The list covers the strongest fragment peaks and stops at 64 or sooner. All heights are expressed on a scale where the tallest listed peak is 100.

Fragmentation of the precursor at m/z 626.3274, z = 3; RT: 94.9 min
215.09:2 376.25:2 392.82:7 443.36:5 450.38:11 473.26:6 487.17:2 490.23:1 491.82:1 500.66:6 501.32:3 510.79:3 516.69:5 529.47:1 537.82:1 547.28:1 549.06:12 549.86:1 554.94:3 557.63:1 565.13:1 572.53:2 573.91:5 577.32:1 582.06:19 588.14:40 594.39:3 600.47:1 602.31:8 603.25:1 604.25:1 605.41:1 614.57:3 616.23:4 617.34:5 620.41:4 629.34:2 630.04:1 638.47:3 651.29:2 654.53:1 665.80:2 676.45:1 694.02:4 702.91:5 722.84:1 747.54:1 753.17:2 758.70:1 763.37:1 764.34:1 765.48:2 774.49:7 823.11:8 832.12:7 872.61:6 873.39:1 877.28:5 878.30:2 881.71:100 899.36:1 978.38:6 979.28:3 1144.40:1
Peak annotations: y2 at 473.26; y3 at 602.31; y6^2 at 450.38; y7^2 at 500.66; y13^2 at 832.12; b6 at 616.23; b8 at 877.28; b9 at 978.38; b11^2 at 582.06; b12^2 at 638.47; b14^2 at 881.71; y8-H2O^2 at 549.06; y12-H2O^2 at 774.49; a6 or b14^3 at 588.14; y3 iso1 at 603.25; b8 iso1 at 878.30; b9 iso1 at 979.28
Ranking: {"TLPSGC[Carbamidomethyl]FNTPSIEK[TMT6plex]P": 0.99}
Modified residues: carbamidomethylation on C6 and a TMT 6/10/11-plex tag on K14
Monoisotopic mass: 1875.9603 Da
Precursor mass error: +0.0 ppm
Explained intensity: 68%
Taxon: Homo sapiens

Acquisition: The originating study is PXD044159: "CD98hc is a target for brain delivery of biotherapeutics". The material is from Homo sapiens. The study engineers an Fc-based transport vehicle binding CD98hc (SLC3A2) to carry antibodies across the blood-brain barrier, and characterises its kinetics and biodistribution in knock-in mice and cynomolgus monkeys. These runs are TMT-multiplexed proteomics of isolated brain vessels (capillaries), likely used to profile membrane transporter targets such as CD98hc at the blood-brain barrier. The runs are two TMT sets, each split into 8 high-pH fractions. Digested with trypsin. Instrument used: Orbitrap Fusion. Fragmentation used: CID. Low-resolution MS/MS; allow 0.5 m/z on fragment masses.